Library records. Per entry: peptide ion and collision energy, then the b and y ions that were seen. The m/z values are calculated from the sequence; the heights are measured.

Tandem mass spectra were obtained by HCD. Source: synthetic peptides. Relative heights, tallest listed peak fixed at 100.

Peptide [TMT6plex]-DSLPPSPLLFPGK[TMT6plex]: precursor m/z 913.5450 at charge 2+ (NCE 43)
345.197 44 b_1+
376.276 21 y_1+
432.229 100 b_2+
433.297 8 y_2+
530.350 96 y_3+
545.313 45 b_3+
641.392 4 y_10++
642.366 7 b_4+
677.418 22 y_4+
790.502 5 y_5+
826.451 5 b_6+
903.586 1 y_6+
1000.639 5 y_7+
1036.588 2 b_8+
1087.671 1 y_8+
1149.672 1 b_9+
1184.724 1 y_9+
1281.777 2 y_10+

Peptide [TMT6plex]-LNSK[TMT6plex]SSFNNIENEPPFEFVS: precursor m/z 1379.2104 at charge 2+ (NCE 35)
343.254 6 b_1+
457.297 9 b_2+
544.329 5 b_3+
725.350 4 y_6+
782.448 23 b_10++
822.403 100 y_7+
846.970 36 b_11++
901.587 13 b_4+
903.991 41 b_12++
968.512 63 b_13++
988.619 9 b_5+
1017.039 20 b_14++
1075.651 9 b_6+
1203.621 6 b_17++
1222.720 9 b_7+
1336.763 15 b_8+
1450.805 16 b_9+
1563.890 6 b_10+
1692.932 6 b_11+
1806.975 6 b_12+
1936.018 7 b_13+

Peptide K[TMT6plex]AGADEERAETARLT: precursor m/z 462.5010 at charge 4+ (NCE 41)
120.066 24 y_1+
429.302 67 b_2+
459.262 32 y_8++
460.288 24 y_4+
486.324 99 b_3+
523.783 52 y_9++
561.336 37 y_5+
579.309 15 b_9++
588.304 68 y_10++
645.818 100 y_11++
672.388 11 b_5+
681.336 22 y_12++
690.378 19 y_6+
709.847 37 y_13++
761.415 32 y_7+

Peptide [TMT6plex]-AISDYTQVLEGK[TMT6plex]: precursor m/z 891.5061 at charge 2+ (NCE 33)
301.207 68 b_1+
376.276 21 y_1+
414.291 52 b_2+
433.297 89 y_2+
501.323 18 b_3+
562.340 42 y_3+
616.350 100 b_4+
675.424 51 y_4+
774.492 21 y_5+
779.414 24 b_5+
880.461 20 b_6+
902.551 15 y_6+
1003.599 18 y_7+
1008.520 30 b_7+
1107.588 24 b_8+
1166.662 30 y_8+
1220.672 13 b_9+
1281.689 6 y_9+
1349.715 13 b_10+
1368.721 16 y_10+
1406.736 2 b_11+
1481.805 6 y_11+

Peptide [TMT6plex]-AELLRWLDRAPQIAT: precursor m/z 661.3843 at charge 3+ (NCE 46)
120.066 27 y_1+
191.103 15 y_2+
301.207 27 b_1+
406.763 35 b_5++
430.250 85 b_2+
436.235 5 y_8++
499.803 5 b_6++
543.334 85 b_3+
556.345 15 b_7++
613.858 100 b_8++
656.418 29 b_4+
756.436 23 y_7+
775.954 20 b_11++
776.952 7 y_13++
841.473 5 y_14++
871.463 7 y_8+
984.547 6 y_9+
1170.627 7 y_10+
1226.709 6 b_8+

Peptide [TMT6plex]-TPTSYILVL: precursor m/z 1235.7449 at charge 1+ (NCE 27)
331.218 24 b_1+
529.318 7 b_3+
616.350 13 b_4+
779.414 41 b_5+
892.498 74 b_6+
905.534 11 y_8+
1005.582 92 b_7+
1104.650 100 b_8+

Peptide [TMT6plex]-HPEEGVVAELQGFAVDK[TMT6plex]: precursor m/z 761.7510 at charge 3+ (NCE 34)
297.166 2 b_3++
361.687 4 b_4++
367.229 29 b_1+
376.276 63 y_1+
390.198 52 b_5++
404.742 1 y_5++
439.732 93 b_6++
489.266 91 b_7++
491.303 78 y_2+
497.282 2 y_7++
524.785 66 b_8++
589.306 100 b_9++
590.371 65 y_3+
593.324 7 b_3+
645.848 16 b_10++
661.408 64 y_4+
709.878 9 b_11++
722.367 5 b_4+
738.388 34 b_12++
779.389 13 b_5+
808.477 24 y_5+
811.922 2 b_13++
847.441 3 b_14++
865.498 70 y_6+
878.457 37 b_6+
977.525 28 b_7+
993.557 19 y_7+
1048.562 15 b_8+
1106.641 6 y_8+
1177.605 25 b_9+
1235.683 2 y_9+
1290.689 9 b_10+
1306.720 3 y_10+
1418.748 1 b_11+
1475.769 1 b_12+

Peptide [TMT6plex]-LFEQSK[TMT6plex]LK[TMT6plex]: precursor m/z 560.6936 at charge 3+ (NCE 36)
343.254 50 b_1+
376.276 39 y_1+
423.812 7 y_3++
467.328 17 y_4++
489.360 26 y_2+
490.323 17 b_2+
531.358 39 y_5++
595.879 30 y_6++
596.361 35 b_6++
619.365 30 b_3+
652.903 19 b_7++
669.413 100 y_7++
747.424 15 b_4+
834.456 7 b_5+
846.618 4 y_3+
933.650 9 y_4+
1061.708 4 y_5+
1190.751 4 y_6+
1191.714 4 b_6+
1337.819 2 y_7+

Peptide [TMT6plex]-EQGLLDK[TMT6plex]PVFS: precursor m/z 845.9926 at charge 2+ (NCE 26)
359.213 17 b_1+
449.239 7 y_4+
487.271 12 b_2+
544.293 7 b_3+
621.877 61 b_7++
657.377 12 b_4+
670.403 7 b_8++
719.937 76 b_9++
770.461 15 b_5+
793.471 95 b_10++
806.497 95 y_5+
885.488 100 b_6+
921.524 12 y_6+
1034.608 7 y_7+
1204.714 7 y_9+
1242.746 7 b_7+
1332.772 7 y_10+

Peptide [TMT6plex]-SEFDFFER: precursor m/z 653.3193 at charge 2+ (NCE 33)
175.119 55 y_1+
304.162 3 y_2+
317.202 8 b_1+
446.245 14 b_2+
451.230 3 y_3+
593.313 6 b_3+
598.298 90 y_4+
708.340 100 b_4+
713.325 3 y_5+
855.409 30 b_5+
860.394 9 y_6+
989.436 5 y_7+
1002.477 15 b_6+
1131.520 20 b_7+

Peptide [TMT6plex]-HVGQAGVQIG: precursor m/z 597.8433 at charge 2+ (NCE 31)
189.123 8 y_2+
317.182 7 y_3+
361.711 15 b_5++
367.229 8 b_1+
390.222 100 b_6++
439.756 59 b_7++
466.298 9 b_2+
503.785 81 b_8++
523.319 2 b_3+
544.309 1 y_6+
560.327 8 b_9++
651.378 13 b_4+
722.415 11 b_5+
779.436 26 b_6+
878.505 46 b_7+
1006.563 18 b_8+

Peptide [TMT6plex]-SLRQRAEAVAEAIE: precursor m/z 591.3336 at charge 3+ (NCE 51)
148.060 81 y_1+
261.145 17 y_2+
293.697 8 b_3++
317.202 25 b_1+
357.727 6 b_4++
430.286 11 b_2+
435.777 22 b_5++
471.296 12 b_6++
535.817 100 b_7++
571.336 64 b_8++
586.387 14 b_3+
620.870 50 b_9++
656.388 23 b_10++
714.446 8 b_4+
720.910 20 b_11++

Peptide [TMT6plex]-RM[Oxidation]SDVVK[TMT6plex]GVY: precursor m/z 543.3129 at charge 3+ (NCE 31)
182.081 31 y_1+
193.639 6 b_1++
281.150 5 y_2+
338.171 5 y_3+
368.186 94 b_4++
417.721 10 b_5++
467.255 10 b_6++
645.884 20 b_7++
674.395 18 b_8++
695.429 58 y_4+
723.929 10 b_9++
794.497 34 y_5+
834.434 5 b_5+
893.566 100 y_6+
1008.593 10 y_7+
1095.625 14 y_8+

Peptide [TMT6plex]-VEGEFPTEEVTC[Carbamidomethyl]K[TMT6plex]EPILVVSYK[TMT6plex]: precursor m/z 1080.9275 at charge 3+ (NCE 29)
329.239 30 b_1+
376.276 60 y_1+
458.281 30 b_2+
515.303 5 b_3+
539.339 20 y_2+
626.371 55 y_3+
644.345 50 b_4+
725.440 45 y_4+
791.414 40 b_5+
824.508 25 y_5+
897.534 15 y_11++
937.592 30 y_6+
948.057 15 y_12++
983.006 30 b_13++
989.514 5 b_7+
997.592 15 y_13++
1047.527 100 b_14++
1062.113 5 y_14++
1096.053 10 b_15++
1118.557 10 b_8+
1147.729 80 y_8+
1152.595 30 b_16++
1209.137 15 b_17++
1225.684 45 y_17++
1247.599 15 b_9+
1258.672 30 b_18++
1276.771 20 y_9+
1299.219 15 y_18++
1308.206 15 b_19++
1363.740 5 y_19++
1392.251 10 y_20++
1456.772 15 y_21++